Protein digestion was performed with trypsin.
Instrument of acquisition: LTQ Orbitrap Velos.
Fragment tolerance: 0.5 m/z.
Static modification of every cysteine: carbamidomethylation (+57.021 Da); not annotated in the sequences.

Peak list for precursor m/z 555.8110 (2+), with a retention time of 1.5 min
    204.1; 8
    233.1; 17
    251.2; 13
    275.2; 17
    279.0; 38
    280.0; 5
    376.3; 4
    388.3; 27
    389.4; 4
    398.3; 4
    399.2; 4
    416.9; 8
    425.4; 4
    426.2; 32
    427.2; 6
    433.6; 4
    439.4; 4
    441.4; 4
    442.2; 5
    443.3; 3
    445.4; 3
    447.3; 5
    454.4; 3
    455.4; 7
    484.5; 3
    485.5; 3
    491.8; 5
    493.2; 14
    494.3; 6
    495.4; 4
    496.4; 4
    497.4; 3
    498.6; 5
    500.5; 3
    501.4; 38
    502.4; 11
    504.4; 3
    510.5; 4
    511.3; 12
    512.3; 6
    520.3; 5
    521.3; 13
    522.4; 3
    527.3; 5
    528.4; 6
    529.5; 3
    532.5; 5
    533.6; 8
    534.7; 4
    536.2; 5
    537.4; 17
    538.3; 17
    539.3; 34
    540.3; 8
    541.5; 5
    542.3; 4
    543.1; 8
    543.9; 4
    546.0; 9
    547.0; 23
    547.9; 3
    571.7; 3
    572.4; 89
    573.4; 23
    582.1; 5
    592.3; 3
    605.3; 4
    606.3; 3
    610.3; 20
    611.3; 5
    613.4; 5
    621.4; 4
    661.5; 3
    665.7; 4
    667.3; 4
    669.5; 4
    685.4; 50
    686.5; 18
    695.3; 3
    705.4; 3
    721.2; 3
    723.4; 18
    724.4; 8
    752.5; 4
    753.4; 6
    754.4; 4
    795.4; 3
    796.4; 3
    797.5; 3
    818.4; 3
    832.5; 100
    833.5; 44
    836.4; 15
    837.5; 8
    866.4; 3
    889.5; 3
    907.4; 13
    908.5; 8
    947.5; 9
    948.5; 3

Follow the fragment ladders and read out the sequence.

Precursor m/z = 555.8110, charge = 2+, neutral mass = 1109.607 Da.

In the y series, reading runs from the C-terminus and begins at water plus a proton (19.018):
y2 204.1: +185.1 = a gap that could be A + N, or G + K/Q
y3 275.2: +71.1 = A
y4 388.3: +113.1 = L/I
y5 501.4: +113.1 = L/I
y6 572.4: +71.0 = A
y7 685.4: +113.0 = L/I
y8 832.5: +147.1 = F
y9 947.5: +115.0 = D
Remaining mass between the last y ion and MH+: 163.1 = Y

b ladder as read from the N-terminus, with a proton (1.007) as the base:
b2 279.0: +278.0 = a gap that could be D + Y, or F + M, or M + M(+15.99)
b3 426.2: +147.2 = F
b4 539.3: +113.1 = L/I
b5 610.3: +71.0 = A
b6 723.4: +113.1 = L/I
b7 836.4: +113.0 = L/I
b8 907.4: +71.0 = A
Gap from the last b ion to MH+ - H2O: 185.2 = a gap that could be A + N, or G + K/Q

These singly charged ions give only part of the sequence: YDFLALLA[185.1 Da]. Mass does not tell L from I, so L stands for either.

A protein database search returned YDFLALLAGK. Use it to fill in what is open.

185.1 = GK (calculated 185.116)
Whole peptide: calculated 1109.612 Da, measured 1109.607.

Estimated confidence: 0.99
Identified fragments:
204.1  y2
275.2  y3
388.3  y4
501.4  y5
572.4  y6
685.4  y7
832.5  y8
416.9  y8++
947.5  y9
279.0  b2
426.2  b3
539.3  b4
610.3  b5
723.4  b6
836.4  b7
907.4  b8
521.3  b4-H2O
592.3  b5-H2O
705.4  b6-H2O
818.4  b7-H2O
889.5  b8-H2O
511.3  a4
251.2  a2 or y5++
547.0  prec-H2O++
389.4  y4 13C
427.2  b3 13C
502.4  y5 13C
522.4  b4-H2O 13C
540.3  b4 13C
573.4  y6 13C
611.3  b5 13C
686.5  y7 13C
724.4  b6 13C
833.5  y8 13C
837.5  b7 13C
908.5  b8 13C
948.5  y9 13C